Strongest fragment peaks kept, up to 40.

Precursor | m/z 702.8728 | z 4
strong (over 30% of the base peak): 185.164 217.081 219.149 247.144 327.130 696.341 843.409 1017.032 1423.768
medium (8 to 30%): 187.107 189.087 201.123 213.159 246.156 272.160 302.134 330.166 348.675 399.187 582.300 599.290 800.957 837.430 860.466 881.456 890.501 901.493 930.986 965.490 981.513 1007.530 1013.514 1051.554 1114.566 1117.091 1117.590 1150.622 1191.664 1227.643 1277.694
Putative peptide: FVSELSLATVSNHPVLTGIFPSHEAR (prob. 0.99)
Matched intensity: 76%
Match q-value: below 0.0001
Protein: Coenzyme A biosynthesis bifunctional protein CoaBC (dfp, Q8KFW3)
Residues: 45-70
Species: Chlorobaculum tepidum
Observed mass: 2807.462 Da
Residues the ladder does not order: F1-V2, S3-L5, S6-L7, S11-H13, P14-V15, G18-I19, S22-E24, A25-R26
Ion assignments: internal VL-28 (185.164), internal VS (187.107), internal SE-28 (189.087), internal LS (201.123), internal VL (213.159), internal SE (217.081), a2 (219.149), y2 (246.156), b2 (247.144), internal SLA (272.160), internal SEL (330.166), y6^2+ (348.675), y5 (599.290), y6 (696.341), y7 (843.409), y16^2+ (881.456), y17^2+ (930.986), y18^2+ (981.513), y9 (1013.514), y19^2+ (1017.032), y10 (1114.566), y21^2+ (1117.091), y21^2+ M+1 (1117.590), y11 (1227.643), y13 (1423.768)

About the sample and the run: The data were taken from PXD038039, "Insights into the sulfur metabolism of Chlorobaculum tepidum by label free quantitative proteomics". Material from Chlorobaculum tepidum TLS was analysed. Sample conditions: material: whole cell lysate; time: 40 hours post incubation. The proteins were cleaved with trypsin. Tandem mass spectra were obtained by HCD.